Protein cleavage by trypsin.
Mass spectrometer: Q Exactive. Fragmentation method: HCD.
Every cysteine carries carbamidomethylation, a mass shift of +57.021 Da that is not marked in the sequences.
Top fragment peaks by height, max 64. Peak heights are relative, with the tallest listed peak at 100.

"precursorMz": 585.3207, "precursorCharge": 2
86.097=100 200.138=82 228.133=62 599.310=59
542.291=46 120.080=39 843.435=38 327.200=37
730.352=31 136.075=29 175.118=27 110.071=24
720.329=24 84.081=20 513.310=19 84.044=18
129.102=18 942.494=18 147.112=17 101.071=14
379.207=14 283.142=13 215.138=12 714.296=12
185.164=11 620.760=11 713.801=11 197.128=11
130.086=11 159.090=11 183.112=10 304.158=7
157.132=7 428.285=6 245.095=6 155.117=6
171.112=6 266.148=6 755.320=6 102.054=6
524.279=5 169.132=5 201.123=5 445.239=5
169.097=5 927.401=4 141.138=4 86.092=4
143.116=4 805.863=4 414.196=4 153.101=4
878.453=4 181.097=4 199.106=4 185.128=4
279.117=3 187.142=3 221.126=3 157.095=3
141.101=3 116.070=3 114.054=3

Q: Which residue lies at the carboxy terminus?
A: Lysine (K)

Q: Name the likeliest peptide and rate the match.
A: NIVLMGPPGSGK (near certain, 99%)

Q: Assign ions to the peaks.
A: 86.097 -> Imm-L/I | 200.138 -> a2 | 228.133 -> b2 | 599.310 -> y7 | 542.291 -> y6 | 843.435 -> y9 | 327.200 -> b3 | 730.352 -> y8 | 84.081 -> Imm-K-NH3 | 129.102 -> y1-H2O | 147.112 -> y1 | 130.086 -> y1-NH3 | 524.279 -> y6-H2O | 445.239 -> y5

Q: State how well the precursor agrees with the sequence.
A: A theoretical m/z of 585.3210 puts the error at -0.5 ppm.